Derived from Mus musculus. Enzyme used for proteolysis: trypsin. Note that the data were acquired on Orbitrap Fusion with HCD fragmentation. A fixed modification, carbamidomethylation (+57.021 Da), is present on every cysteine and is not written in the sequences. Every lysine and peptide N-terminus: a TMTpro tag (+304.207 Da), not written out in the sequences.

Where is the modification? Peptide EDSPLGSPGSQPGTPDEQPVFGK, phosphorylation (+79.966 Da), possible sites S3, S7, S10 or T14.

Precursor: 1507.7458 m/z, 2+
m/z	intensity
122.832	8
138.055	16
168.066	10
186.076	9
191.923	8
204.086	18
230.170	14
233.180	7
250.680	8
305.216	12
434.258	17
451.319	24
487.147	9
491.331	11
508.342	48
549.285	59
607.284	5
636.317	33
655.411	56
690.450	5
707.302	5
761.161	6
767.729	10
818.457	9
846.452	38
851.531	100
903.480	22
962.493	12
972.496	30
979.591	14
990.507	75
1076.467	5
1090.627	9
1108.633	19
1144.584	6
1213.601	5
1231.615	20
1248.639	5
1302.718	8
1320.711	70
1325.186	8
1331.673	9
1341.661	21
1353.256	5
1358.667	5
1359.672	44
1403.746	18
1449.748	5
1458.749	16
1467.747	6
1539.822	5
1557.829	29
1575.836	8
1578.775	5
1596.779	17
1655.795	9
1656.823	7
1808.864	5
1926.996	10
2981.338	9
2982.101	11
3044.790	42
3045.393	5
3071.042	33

T14 accounts for b10 at 1231.615, b11 at 1359.672 and y12 at 1655.795, which S10 cannot do. The assignment to T14 agrees with b7 at 990.507, b10 at 1231.615 and b11 at 1359.672, while the assignment to S7 does not. It is T14, and not S3, that fits b5 at 846.452, b7 at 990.507 and b11 at 1359.672. The site of modification is T14; the peptide is EDSPLGSPGSQPGT(ph)PDEQPVFGK.

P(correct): 99%
Matched peaks:
ion	m/z
whole tag	305.216
b1	434.258
y1	451.319
y2	508.342
b2	549.285
b3	636.317
y3	655.411
a5	818.457
b5	846.452
y5	851.531
b6	903.480
b7-H2O	972.496
y6	979.591
b7	990.507
y7-H2O	1090.627
y7	1108.633
b9	1144.584
b10-H2O	1213.601
b10	1231.615
y9	1320.711
a11	1331.673
b11-H2O	1341.661
b11	1359.672
y10-H3PO4	1403.746
precursor-H3PO4 2+	1458.749
y12-H3PO4	1557.829
b14-H3PO4	1596.779
y12	1655.795
b16-H3PO4	1808.864
y16-H3PO4	1926.996